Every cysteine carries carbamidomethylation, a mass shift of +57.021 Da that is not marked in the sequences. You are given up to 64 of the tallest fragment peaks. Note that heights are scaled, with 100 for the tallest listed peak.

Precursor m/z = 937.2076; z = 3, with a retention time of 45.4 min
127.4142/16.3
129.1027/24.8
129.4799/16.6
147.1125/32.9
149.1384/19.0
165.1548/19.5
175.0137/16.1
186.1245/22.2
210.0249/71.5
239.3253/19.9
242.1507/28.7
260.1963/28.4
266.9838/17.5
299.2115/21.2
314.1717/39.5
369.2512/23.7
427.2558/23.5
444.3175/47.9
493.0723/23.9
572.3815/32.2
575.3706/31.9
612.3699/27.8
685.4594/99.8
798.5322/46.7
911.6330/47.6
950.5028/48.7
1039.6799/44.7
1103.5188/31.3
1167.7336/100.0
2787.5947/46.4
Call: LAELGKPGQEYETLLQQLILQALIK
Reliability: 99%
Next best: none
PTMs: none
Formula: C129H217N31O38
Mass error: +0.3 ppm
Bond coverage: 12 of 24
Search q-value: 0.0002
Organism: Acanthamoeba castellanii
Stretches of unproven order: L1-E3, G5-K6, P7-L15, A22-L23
Fragment annotation:
147.11: y1+
260.20: y2+
444.32: y4+
572.38: y5+
685.46: y6+
798.53: y7+
911.63: y8+
1039.68: y9+
1167.73: y10+
314.17: b3+
427.26: b4+
612.37: b6+
129.10: y1-H2O+
186.12: int(GK)
242.15: int(LQ)

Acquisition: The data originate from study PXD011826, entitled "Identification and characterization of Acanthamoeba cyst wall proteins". The sample was sourced from Acanthamoeba castellanii str. Neff. The sample: strain: Neff; material: purified mature cyst walls. The peptides come from proteins digested with trypsin.